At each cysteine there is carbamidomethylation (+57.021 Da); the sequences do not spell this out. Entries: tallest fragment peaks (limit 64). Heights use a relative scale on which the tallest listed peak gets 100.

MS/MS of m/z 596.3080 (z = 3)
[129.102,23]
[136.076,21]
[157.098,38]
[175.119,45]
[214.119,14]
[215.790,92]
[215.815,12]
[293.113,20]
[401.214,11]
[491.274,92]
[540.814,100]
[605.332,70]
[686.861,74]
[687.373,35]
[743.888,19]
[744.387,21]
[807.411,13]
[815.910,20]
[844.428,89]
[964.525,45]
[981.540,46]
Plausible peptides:
1) VGGSNYQ(+0.98)VPVEVRPER (98%)
Monoisotopic mass: 1785.9010 Da
Share of listed intensity explained: 85%
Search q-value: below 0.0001
Source protein: Small ribosomal subunit protein uS7 (rpsG, Q8DVV5)
Location: 80-95
Protein's organism: Streptococcus mutans
Ions assigned: 129.102 (a2), 136.076 (imm(Y)), 157.098 (b2), 175.119 (y1), 214.119 (b3), 293.113 (internal YQ(+0.98)), 401.214 (y3), 491.274 (y8^2), 540.814 (y9^2), 605.332 (y10^2), 686.861 (y11^2), 743.888 (y12^2), 744.387 (y12^2 isotope), 807.411 (y14-17^2), 815.910 (y14^2), 844.428 (y15^2), 964.525 (y8-17), 981.540 (y8)

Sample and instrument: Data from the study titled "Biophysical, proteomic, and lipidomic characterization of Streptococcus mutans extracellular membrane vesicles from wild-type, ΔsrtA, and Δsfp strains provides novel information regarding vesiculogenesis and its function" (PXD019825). The sample originates from Streptococcus mutans serotype C. Experimental condition: material: cytoplasmic membrane; medium: Terleckyj defined medium; genotype: sfp deletion. The proteins underwent trypsin digestion. Note that the instrument was Q Exactive HF.